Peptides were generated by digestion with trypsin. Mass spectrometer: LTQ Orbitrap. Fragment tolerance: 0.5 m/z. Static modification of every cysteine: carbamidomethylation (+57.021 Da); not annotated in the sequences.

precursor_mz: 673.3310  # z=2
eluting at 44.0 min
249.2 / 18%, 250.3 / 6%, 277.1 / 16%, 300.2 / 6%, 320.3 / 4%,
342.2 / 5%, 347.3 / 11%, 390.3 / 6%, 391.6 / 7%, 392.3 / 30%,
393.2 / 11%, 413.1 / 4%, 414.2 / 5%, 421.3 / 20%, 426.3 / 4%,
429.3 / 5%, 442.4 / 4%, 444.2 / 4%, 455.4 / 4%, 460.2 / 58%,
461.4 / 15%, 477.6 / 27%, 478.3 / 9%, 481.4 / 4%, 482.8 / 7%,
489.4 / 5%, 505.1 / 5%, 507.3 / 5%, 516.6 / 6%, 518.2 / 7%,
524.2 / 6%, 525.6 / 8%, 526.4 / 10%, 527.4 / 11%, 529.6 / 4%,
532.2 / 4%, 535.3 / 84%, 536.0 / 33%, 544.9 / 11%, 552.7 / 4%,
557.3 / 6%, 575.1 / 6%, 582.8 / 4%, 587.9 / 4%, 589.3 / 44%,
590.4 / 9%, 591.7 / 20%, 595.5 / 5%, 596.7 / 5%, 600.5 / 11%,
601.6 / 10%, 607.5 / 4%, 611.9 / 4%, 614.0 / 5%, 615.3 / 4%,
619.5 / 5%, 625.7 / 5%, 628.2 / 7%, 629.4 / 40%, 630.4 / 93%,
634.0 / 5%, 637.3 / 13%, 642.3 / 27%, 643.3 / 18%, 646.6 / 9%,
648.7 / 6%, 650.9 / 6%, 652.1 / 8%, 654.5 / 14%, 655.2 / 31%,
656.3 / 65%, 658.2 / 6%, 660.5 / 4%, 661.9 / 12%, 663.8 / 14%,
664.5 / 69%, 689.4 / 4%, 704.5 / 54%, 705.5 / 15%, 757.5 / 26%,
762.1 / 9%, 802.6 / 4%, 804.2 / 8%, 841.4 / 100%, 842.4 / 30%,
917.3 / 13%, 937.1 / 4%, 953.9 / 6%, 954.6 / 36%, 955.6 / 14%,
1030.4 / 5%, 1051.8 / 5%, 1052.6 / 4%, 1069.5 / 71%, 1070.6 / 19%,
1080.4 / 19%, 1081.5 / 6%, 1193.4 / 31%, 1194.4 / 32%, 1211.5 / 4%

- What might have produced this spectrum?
  YLDLHDCYLK(+6)
Chance of being right: 99%

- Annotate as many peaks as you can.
  841.4 is y6, 535.3 is y8++, 1069.5 is y8, 664.5 is precursor-H2O++, 704.5 is y5, 589.3 is y4, 954.6 is y7, 1193.4 is b9, 392.3 is b3, 842.4 is y6 13C, 642.3 is b5, 757.5 is b6, 421.3 is y6++, 591.7 is y9++, 1070.6 is y8 13C, 1080.4 is b8, 249.2 is a2 or y2-NH3, 277.1 is b2, 705.5 is y5 13C, 955.6 is y7 13C, 917.3 is b7, 590.4 is y4 13C, 1081.5 is b8 13C, 429.3 is y3

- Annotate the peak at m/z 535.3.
  It is y8++ at m/z 535.3: the last 8 residues (DLHDCYLK), charge 2+.

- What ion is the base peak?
  The signal at m/z 841.4 corresponds to y6, namely the last 6 residues (HDCYLK), charge 1+.

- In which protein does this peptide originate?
  Splicing factor 3A subunit 3 (Sf3a3, Q9D554), residues 139 to 148.

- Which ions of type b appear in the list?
  b2, b3, b5, b6, b7, b8 and b9.